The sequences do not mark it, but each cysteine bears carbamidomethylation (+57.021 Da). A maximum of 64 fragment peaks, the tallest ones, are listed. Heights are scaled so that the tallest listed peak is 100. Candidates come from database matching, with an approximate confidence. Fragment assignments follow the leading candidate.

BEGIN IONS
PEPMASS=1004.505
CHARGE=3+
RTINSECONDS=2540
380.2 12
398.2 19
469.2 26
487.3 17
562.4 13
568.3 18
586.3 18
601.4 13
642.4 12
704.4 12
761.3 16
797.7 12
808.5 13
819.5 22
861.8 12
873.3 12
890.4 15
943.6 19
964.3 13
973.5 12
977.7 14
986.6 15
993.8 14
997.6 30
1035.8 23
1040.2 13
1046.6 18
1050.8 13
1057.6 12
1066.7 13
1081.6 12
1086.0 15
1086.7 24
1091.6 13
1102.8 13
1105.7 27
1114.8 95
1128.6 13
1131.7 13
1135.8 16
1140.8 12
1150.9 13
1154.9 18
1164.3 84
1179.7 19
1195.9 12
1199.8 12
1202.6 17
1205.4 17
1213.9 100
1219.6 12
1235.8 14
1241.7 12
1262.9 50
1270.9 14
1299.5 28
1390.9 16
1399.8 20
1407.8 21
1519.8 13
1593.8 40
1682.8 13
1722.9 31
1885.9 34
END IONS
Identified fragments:
562.4: y(6)+
761.3: y(8)+ +AQ
890.4: y(9)+ +E
1046.6: y(10)+ +R
1407.8: y(13)+ +FTL
704.4: y(13)++
1593.8: y(15)+ +GE
797.7: y(15)++
1722.9: y(16)+ +E
1885.9: y(17)+ +Y
943.6: y(17)++
1035.8: y(19)++ +AL
1086.0: y(20)++ +T
1114.8: y(21)++ +G
1164.3: y(22)++ +V
1213.9: y(23)++ +V
1262.9: y(24)++ +V
487.3: b(6)+
586.3: b(7)+ +V
1519.8: y(14)-NH3+
1105.7: y(21)-H2O++
398.2: b(5)-H2O+
469.2: b(6)-H2O+
568.3: b(7)-H2O+
Suggested sequence: EAGSAAVVVGTALYEGEFTLREAQTAADGK
Confidence in the match: 90%
Lower-ranked matches: -
Formula: C130H207N35O47 | Measured neutral mass: 3010.493 Da | Order taken from the database: E1-A6, A12-L13, G16-E17, F18-L20, A23-Q24, T25-K30

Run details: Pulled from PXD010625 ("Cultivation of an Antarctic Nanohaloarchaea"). The sample: run type: fraction series; organism: Candidatus Nanohaloarchaeum antarcticus with Halorubrum lacusprofundi (enrichment co-culture); material: cells (whole cell protein extract); extract: SDS-PAGE gel slice, in-gel trypsin digest; fraction: gel slice below 52 kDa. Proteolytic enzyme: trypsin. For these measurements the instrument was Orbitrap Fusion Lumos. Fragment m/z values are accurate only to about 0.5.